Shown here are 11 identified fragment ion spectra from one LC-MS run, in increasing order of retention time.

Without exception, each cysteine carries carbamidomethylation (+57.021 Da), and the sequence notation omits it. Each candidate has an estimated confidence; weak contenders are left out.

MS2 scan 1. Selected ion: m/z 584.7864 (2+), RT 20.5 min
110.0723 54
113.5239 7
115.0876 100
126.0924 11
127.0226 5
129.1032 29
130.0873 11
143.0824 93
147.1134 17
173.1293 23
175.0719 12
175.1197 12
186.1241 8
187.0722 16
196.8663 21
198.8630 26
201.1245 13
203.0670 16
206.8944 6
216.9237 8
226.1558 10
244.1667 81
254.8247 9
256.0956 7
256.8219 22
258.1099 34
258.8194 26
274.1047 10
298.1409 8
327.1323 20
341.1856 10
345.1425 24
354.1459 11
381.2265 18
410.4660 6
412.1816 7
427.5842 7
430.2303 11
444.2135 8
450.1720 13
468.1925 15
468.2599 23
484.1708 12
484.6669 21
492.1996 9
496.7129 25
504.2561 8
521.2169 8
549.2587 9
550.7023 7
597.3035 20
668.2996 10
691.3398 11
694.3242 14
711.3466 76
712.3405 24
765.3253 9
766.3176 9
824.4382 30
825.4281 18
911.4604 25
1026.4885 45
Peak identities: 147.1134 -> y1, 244.1667 -> y2, 381.2265 -> y3, 468.2599 -> y4, 597.3035 -> y5, 711.3466 -> y6, 824.4382 -> y7, 911.4604 -> y8, 1026.4885 -> y9, 143.0824 -> b2, 258.1099 -> b3, 345.1425 -> b4, 129.1032 -> y1-18, 130.0873 -> y1-17, 226.1558 -> y2-18, 694.3242 -> y6-17, 327.1323 -> b4-18, 115.0876 -> a2, 173.1293 -> internal-SL-28, 175.0719 -> internal-DS-28, 187.0722 -> internal-AD, 201.1245 -> internal-SL, 203.0670 -> internal-DS, 256.0956 -> internal-ADS-18, 274.1047 -> internal-ADS, 354.1459 -> internal-ESH, 444.2135 -> internal-SLNE, 110.0723 -> imm H
Candidate: AADSLNESHPK (very high, 99%)
Modifications: none; Theoretical neutral mass: 1167.5520 Da; Precursor neutral mass: 1167.558 Da

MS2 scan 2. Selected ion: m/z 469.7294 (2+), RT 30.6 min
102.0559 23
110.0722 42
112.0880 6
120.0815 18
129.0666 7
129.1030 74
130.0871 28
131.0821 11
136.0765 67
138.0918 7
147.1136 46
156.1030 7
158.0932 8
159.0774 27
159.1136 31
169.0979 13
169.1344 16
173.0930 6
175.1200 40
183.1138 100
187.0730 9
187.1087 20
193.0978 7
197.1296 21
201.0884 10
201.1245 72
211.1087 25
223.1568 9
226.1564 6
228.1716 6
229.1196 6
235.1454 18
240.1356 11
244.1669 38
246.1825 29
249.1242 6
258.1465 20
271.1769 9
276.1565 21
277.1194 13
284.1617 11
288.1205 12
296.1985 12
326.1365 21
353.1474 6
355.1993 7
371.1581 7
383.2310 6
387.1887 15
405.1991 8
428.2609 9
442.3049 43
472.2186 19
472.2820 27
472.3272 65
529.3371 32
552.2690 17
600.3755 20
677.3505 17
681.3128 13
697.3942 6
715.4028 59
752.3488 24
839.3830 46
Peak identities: 147.1136 -> y1, 276.1565 -> y2, 405.1991 -> y3, 552.2690 -> y4, 681.3128 -> y5, 752.3488 -> y6, 839.3830 -> y7, 187.1087 -> b2, 258.1465 -> b3, 387.1887 -> b4, 129.1030 -> y1-18, 130.0871 -> y1-17, 169.0979 -> b2-18, 240.1356 -> b3-18, 159.1136 -> a2, 288.1205 -> internal-SAE, 102.0559 -> imm E, 120.0815 -> imm F
Candidate: VSAEFEEK (very high, 99%)
Modifications: none; Theoretical neutral mass: 937.4393 Da; Precursor neutral mass: 937.444 Da

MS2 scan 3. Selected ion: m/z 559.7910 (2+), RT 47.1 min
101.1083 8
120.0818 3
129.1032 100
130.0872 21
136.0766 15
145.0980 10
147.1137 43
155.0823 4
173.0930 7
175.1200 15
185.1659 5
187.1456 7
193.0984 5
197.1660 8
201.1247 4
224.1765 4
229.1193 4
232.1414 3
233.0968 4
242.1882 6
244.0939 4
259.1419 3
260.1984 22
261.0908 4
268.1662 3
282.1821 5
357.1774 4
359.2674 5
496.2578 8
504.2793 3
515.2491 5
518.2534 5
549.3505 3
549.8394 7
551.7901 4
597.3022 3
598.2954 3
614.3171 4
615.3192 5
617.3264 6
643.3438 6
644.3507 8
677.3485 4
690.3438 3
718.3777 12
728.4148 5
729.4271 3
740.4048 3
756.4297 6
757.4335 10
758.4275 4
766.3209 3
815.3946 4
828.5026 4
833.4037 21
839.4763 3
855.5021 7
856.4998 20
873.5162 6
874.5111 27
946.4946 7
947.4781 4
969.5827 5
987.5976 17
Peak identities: 175.1200 -> y1, 617.3264 -> y5, 718.3777 -> y6, 833.4037 -> y7, 946.4946 -> y8, 173.0930 -> b2, 815.3946 -> y7-18, 155.0823 -> b2-18, 268.1662 -> b3-18, 145.0980 -> a2
Candidate: ATIDTVEVDR (very high, 99%)
Modifications: none; Theoretical neutral mass: 1117.5615 Da; Precursor neutral mass: 1117.567 Da

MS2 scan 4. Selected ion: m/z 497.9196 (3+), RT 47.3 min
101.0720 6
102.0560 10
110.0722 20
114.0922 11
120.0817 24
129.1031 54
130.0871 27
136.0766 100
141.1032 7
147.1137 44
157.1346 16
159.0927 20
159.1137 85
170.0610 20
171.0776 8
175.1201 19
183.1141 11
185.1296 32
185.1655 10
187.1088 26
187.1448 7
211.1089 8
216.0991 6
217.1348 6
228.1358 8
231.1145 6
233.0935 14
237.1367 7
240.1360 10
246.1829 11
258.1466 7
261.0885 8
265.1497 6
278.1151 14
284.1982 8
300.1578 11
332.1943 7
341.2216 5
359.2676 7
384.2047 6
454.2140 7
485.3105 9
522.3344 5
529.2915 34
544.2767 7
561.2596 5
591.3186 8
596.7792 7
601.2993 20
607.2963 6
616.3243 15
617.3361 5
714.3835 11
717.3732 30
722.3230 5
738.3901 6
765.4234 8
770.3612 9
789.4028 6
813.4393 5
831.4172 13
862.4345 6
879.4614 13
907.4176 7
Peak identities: 147.1137 -> y1, 770.3612 -> y6, 907.4176 -> y7, 454.2140 -> y7^2, 561.2596 -> y9^2, 596.7792 -> y10^2, 187.1088 -> b2, 129.1031 -> y1-18, 130.0871 -> y1-17, 258.1466 -> y2-18, 211.1089 -> y3-18^2, 159.1137 -> a2, 284.1982 -> internal-VIA, 300.1578 -> internal-IAD, 102.0560 -> imm E, 110.0722 -> imm H, 136.0766 -> imm Y
Candidate: SVIADVHTTEYEK (very high, 99%)
Modifications: none; Theoretical neutral mass: 1490.7253 Da; Precursor neutral mass: 1490.737 Da
Apparently also in the isolation window: YNTSPWAR/2 at m/z 497.74, with 175.1201 -> y1, 278.1151 -> b2, 529.2915 -> y4, 616.3243 -> y5, 717.3732 -> y6, 831.4172 -> y7

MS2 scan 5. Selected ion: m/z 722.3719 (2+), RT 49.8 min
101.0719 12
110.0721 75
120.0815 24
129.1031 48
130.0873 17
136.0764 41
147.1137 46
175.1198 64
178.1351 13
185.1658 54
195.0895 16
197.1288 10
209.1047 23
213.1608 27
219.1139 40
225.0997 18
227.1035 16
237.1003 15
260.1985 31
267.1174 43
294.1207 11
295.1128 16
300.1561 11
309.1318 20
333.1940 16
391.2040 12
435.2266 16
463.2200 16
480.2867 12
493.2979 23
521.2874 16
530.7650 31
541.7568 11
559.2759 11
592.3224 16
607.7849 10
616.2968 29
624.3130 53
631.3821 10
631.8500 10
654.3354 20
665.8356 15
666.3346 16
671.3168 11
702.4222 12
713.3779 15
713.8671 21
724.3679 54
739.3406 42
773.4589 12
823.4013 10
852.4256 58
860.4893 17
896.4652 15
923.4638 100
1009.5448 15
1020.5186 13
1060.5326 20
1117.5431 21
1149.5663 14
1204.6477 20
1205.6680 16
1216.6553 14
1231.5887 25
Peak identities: 175.1198 -> y1, 624.3130 -> y5, 739.3406 -> y6, 852.4256 -> y7, 923.4638 -> y8, 1060.5326 -> y9, 530.7650 -> y9^2, 1117.5431 -> y10, 559.2759 -> y10^2, 1231.5887 -> y11, 616.2968 -> y11^2, 665.8356 -> y12^2, 213.1608 -> b2, 521.2874 -> b5, 592.3224 -> b6, 607.7849 -> y11-17^2, 185.1658 -> a2, 713.8671 -> p-17^2, 195.0895 -> internal-GH, 209.1047 -> internal-HA, 300.1561 -> internal-ALD, 309.1318 -> internal-NGH, 101.0719 -> imm Q, 110.0721 -> imm H, 120.0815 -> imm F, 666.3346 -> y12^2 13C
Candidate: LVNGHALDSSFQR (very high, 99%)
Modifications: none; Theoretical neutral mass: 1442.7266 Da; Precursor neutral mass: 1442.729 Da
Apparently also in the isolation window: YMECSAATQVGVK/2 at m/z 722.34, with 147.1137 -> y1, 295.1128 -> b2, 631.3821 -> y6, 702.4222 -> y7, 773.4589 -> y8, 860.4893 -> y9, 1020.5186 -> y10, 1149.5663 -> y11

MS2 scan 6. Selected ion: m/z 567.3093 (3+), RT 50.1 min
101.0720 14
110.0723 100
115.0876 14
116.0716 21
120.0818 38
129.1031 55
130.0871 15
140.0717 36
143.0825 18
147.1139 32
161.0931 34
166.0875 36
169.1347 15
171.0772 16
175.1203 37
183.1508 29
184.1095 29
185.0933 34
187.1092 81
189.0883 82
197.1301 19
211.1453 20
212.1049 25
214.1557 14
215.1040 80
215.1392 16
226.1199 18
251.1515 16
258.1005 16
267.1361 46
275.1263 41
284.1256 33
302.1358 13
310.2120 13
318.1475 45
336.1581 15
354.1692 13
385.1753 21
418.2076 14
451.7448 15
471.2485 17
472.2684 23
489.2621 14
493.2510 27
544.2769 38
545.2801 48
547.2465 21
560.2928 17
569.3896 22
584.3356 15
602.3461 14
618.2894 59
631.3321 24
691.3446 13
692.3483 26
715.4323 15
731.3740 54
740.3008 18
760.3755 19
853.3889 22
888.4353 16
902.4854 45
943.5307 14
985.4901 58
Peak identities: 175.1203 -> y1, 560.2928 -> y4, 631.3321 -> y5, 760.3755 -> y6, 888.4353 -> y7, 985.4901 -> y8, 493.2510 -> y8^2, 275.1263 -> b2, 489.2621 -> b4, 602.3461 -> b5, 715.4323 -> b6, 471.2485 -> b4-18, 584.3356 -> b5-18, 101.0720 -> imm Q, 110.0723 -> imm H, 120.0818 -> imm F
Candidate: HHLTIIPQEAHTFR (very high, 99%)
Modifications: none; Theoretical neutral mass: 1698.8954 Da; Precursor neutral mass: 1698.906 Da

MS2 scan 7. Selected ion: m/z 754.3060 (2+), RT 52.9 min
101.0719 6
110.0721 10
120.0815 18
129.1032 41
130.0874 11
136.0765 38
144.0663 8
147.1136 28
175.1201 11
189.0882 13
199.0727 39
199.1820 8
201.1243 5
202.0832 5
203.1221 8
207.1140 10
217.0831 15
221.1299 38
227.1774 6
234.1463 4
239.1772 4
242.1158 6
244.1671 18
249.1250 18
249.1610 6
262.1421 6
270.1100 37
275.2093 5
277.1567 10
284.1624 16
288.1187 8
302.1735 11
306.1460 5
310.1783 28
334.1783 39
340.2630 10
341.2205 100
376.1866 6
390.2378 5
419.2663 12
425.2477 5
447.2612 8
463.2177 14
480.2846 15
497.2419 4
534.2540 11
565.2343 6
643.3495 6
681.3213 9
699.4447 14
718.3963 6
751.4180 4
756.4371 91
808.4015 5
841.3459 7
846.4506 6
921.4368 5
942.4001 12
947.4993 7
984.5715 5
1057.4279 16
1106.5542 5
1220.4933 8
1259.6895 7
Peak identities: 147.1136 -> y1, 262.1421 -> y2, 376.1866 -> y3, 463.2177 -> y4, 534.2540 -> y5, 681.3213 -> y6, 841.3459 -> y7, 942.4001 -> y8, 1057.4279 -> y9, 1220.4933 -> y10, 217.0831 -> b2, 288.1187 -> b3, 129.1032 -> y1-18, 130.0874 -> y1-17, 199.0727 -> b2-18, 270.1100 -> b3-18, 189.0882 -> a2, 306.1460 -> internal-FAS, 120.0815 -> imm F, 136.0765 -> imm Y
Candidate: DTAYDTCFASNDK (very high, 99%)
Modifications: only the fixed ones; Theoretical neutral mass: 1506.5933 Da; Precursor neutral mass: 1506.597 Da

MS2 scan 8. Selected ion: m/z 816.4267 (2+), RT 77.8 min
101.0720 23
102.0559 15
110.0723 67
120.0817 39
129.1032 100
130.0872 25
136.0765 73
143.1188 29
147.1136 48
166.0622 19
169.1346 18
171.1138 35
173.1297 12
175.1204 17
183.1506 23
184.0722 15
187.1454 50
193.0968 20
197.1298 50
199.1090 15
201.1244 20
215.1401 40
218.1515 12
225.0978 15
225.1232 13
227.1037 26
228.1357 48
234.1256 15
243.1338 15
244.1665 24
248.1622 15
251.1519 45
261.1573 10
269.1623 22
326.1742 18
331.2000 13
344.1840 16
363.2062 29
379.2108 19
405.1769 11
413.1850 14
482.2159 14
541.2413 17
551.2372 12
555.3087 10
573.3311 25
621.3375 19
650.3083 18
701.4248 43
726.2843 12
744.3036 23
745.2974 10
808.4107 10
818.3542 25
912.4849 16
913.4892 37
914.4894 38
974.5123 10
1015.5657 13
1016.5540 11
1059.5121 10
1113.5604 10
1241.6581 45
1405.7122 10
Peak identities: 147.1136 -> y1, 701.4248 -> y6, 1015.5657 -> y8, 1241.6581 -> y10, 621.3375 -> y10^2, 171.1138 -> b2, 228.1357 -> b3, 129.1032 -> y1-18, 130.0872 -> y1-17, 143.1188 -> a2, 326.1742 -> internal-PID, 413.1850 -> internal-PEW, 541.2413 -> internal-PEWQ, 101.0720 -> imm Q, 102.0559 -> imm E, 136.0765 -> imm Y
Candidate: GLGYPEWQPIDTKK (high, 90%)
Modifications: none; Theoretical neutral mass: 1630.8355 Da; Precursor neutral mass: 1630.839 Da

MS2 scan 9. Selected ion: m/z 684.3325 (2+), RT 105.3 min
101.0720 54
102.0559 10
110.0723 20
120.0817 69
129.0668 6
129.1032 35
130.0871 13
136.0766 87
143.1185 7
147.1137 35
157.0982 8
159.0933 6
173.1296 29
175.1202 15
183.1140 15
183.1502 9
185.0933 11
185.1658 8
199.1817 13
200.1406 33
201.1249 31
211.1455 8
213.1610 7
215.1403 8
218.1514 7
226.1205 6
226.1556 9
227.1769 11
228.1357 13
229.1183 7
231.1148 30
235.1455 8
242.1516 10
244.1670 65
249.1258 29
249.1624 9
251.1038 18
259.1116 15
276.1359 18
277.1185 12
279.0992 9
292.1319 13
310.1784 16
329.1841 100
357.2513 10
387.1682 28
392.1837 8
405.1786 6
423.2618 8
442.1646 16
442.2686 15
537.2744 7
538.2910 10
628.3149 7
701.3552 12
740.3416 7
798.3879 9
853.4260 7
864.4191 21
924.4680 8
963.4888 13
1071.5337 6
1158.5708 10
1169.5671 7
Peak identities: 147.1137 -> y1, 310.1784 -> y2, 423.2618 -> y3, 538.2910 -> y4, 701.3552 -> y5, 864.4191 -> y6, 963.4888 -> y7, 277.1185 -> b2, 405.1786 -> b3, 129.1032 -> y1-18, 130.0871 -> y1-17, 537.2744 -> y8-18^2, 259.1116 -> b2-18, 387.1682 -> b3-18, 102.0559 -> a1, 249.1258 -> a2, 392.1837 -> internal-YDL, 442.1646 -> internal-YYD, 101.0720 -> imm Q, 120.0817 -> imm F, 136.0766 -> imm Y
Candidate: EFQVYYDLYK (very high, 99%)
Modifications: none; Theoretical neutral mass: 1366.6445 Da; Precursor neutral mass: 1366.650 Da

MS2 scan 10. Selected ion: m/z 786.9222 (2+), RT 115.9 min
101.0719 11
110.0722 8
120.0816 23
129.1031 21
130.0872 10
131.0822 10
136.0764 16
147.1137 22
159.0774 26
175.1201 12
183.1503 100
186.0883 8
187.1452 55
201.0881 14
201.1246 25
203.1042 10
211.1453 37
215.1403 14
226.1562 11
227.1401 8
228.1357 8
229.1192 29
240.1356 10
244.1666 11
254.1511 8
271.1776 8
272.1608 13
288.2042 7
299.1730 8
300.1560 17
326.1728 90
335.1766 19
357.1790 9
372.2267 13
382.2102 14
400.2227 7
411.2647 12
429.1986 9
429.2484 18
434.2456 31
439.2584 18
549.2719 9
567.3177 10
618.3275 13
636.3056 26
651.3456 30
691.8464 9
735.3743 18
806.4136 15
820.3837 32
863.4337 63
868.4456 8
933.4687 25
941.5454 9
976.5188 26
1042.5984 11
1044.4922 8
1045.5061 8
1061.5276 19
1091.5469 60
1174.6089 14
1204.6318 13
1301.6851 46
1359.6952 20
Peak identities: 147.1137 -> y1, 335.1766 -> y3, 434.2456 -> y4, 549.2719 -> y5, 636.3056 -> y6, 735.3743 -> y7, 806.4136 -> y8, 863.4337 -> y9, 976.5188 -> y10, 1091.5469 -> y11, 1204.6318 -> y12, 1301.6851 -> y13, 651.3456 -> y13^2, 159.0774 -> b2, 272.1608 -> b3, 129.1031 -> y1-18, 130.0872 -> y1-17, 254.1511 -> b3-18, 131.0822 -> a2, 244.1666 -> a3, 228.1357 -> internal-GAV, 326.1728 -> internal-PID, 357.1790 -> internal-DLGA, 439.2584 -> internal-IPID, 567.3177 -> internal-PIDLGA
Candidate: SAIPIDLGAVSDVGMK (very high, 99%)
Modifications: none; Theoretical neutral mass: 1571.8229 Da; Precursor neutral mass: 1571.830 Da
Apparently also in the isolation window: TIGGALQISDNSELR/2 at m/z 787.42, with 175.1201 -> y1, 215.1403 -> b2, 288.2042 -> y2, 400.2227 -> b5, 618.3275 -> y5, 820.3837 -> y7, 933.4687 -> y8, 1061.5276 -> y9, 1174.6089 -> y10, 1359.6952 -> y13

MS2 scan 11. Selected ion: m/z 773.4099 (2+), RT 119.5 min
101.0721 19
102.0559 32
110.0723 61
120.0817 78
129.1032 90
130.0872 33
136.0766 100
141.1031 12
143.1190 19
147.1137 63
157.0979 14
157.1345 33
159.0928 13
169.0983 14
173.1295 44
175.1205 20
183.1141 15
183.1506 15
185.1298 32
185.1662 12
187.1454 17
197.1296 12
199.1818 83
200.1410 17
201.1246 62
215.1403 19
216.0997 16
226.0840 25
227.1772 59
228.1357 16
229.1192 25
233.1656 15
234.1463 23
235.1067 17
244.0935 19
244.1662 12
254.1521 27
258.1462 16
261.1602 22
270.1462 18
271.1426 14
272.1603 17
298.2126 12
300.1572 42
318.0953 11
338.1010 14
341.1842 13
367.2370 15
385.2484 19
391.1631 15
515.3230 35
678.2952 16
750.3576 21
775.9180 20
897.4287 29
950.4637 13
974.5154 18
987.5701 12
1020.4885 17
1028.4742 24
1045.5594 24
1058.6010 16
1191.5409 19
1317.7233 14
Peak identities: 147.1137 -> y1, 678.2952 -> y6, 1020.4885 -> y9, 185.1298 -> b2, 300.1572 -> b3, 129.1032 -> y1-18, 130.0872 -> y1-17, 258.1462 -> y2-18, 157.1345 -> a2, 272.1603 -> a3, 101.0721 -> imm Q, 102.0559 -> imm E
Candidate: AIDILTQLASDEEK (high, 90%)
Modifications: none; Theoretical neutral mass: 1544.7934 Da; Precursor neutral mass: 1544.805 Da
Apparently also in the isolation window: LIASIASNAVDIVEK/2 at m/z 771.94, with 227.1772 -> b2, 298.2126 -> b3, 385.2484 -> b4, 974.5154 -> y9, 1045.5594 -> y10

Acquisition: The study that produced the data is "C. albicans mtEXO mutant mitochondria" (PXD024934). Organism of origin: Candida albicans. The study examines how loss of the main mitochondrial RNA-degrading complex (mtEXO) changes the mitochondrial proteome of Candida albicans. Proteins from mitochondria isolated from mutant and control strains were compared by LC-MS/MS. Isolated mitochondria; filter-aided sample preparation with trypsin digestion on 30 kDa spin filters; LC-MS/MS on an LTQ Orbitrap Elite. Conditions of this sample: material: isolated mitochondria; extract: FASP trypsin digest. The digestion used trypsin. Acquisition details: instrument LTQ Orbitrap Elite, fragmentation HCD.